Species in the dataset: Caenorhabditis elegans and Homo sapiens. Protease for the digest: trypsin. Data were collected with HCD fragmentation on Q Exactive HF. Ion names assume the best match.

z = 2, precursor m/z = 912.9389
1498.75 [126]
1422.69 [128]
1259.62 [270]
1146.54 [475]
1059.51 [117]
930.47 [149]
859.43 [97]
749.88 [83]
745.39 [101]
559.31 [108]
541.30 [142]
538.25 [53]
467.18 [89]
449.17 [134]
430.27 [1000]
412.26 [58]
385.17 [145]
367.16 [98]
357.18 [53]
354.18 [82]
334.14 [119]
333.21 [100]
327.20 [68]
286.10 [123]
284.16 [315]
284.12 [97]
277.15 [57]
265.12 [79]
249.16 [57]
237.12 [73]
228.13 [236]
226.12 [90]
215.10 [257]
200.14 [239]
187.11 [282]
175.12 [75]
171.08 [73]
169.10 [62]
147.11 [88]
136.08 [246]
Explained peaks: y1 (147.11), y2 (333.21), y3 (430.27), y4 (559.31), y5 (745.39), y6 (859.43), y7 (930.47), y8 (1059.51), y9 (1146.54), y10 (1259.62), y11 (1422.69), b2 (215.10), y3-H2O (412.26), y4-H2O (541.30), b3-H2O (284.12), b4-H2O (385.17), a2 (187.11), internal TY-CO (237.12), internal YL-CO (249.16), internal TY (265.12), internal YL (277.15), internal PK[+58.0055] (284.16), internal DSTY (467.18), imm(Y) (136.08)
Putative peptide: VDSTYLSEANWEPK[+58.0055]K (confidence 75%) / something else (confidence 25%)
Neutral mass: 1823.863 Da